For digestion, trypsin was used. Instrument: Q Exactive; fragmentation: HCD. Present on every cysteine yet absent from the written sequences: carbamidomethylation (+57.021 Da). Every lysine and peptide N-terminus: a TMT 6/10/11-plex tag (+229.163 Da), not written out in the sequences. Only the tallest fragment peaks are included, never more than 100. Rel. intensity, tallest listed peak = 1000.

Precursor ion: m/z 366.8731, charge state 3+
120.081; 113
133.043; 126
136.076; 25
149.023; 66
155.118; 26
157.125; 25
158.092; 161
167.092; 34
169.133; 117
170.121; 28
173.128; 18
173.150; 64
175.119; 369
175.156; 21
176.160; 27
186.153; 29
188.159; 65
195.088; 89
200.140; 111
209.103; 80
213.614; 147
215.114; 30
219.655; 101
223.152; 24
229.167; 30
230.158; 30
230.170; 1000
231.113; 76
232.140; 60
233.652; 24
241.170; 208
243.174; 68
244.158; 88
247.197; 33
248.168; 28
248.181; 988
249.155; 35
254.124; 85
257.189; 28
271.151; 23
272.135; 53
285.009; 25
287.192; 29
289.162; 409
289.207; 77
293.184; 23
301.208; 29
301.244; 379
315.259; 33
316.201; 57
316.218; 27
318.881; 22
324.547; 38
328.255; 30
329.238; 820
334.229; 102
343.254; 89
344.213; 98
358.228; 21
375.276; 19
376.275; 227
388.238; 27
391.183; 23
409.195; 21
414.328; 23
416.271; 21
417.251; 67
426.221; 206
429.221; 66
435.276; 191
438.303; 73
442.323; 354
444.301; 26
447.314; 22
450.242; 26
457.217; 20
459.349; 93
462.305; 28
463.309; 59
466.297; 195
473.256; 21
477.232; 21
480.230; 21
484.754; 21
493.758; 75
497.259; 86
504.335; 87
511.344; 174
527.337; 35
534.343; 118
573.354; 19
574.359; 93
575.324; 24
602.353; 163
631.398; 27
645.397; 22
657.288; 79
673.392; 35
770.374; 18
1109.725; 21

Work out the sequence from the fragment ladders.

Since the precursor at m/z 366.8731 has charge 3+, its neutral mass is 1097.597 Da.

y ions: C-terminus first, starting mass water plus a proton (19.018):
y1 175.119: +156.101 = R
y2 232.140: +57.021 = G
y3 289.162: +57.022 = G
y4 426.221: +137.059 = H
y5 497.259: +71.038 = A
y6 657.288: +160.029 = C(+57.02)
y7 770.374: +113.086 = L/I
The gap from the last y ion to the whole peptide (MH+) is 328.23, which corresponds to V with the terminal +229.16

Starting from a proton (1.007), the b series reads from the N-terminus:
b1 329.238: +328.231 = V with the terminal +229.16
b2 442.323: +113.085 = L/I
b3 602.353: +160.030 = C(+57.02)
b4 673.392: +71.039 = A

The matched peptide is VLCAHGGR, calculated mass 1097.597 Da. Telling L from I takes more than these masses.

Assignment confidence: near certain, 99%
What each peak is: 230.170 cleaved tag | 329.238 b1 | 289.162 y3 | 301.244 a1 | 175.119 y1 | 442.323 b2 | 426.221 y4 | 602.353 b3 | 158.092 y1-NH3 | 213.614 y4^2 | 133.043 imm(C(cam)) | 574.359 a3 | 497.259 y5 | 657.288 y6 | 232.140 y2 | 272.135 y3-NH3 | 673.392 b4 | 215.114 y2-NH3 | 271.151 y3-H2O | 414.328 a2 | 645.397 a4 | 409.195 y4-NH3 | 480.230 y5-NH3 | 770.374 y7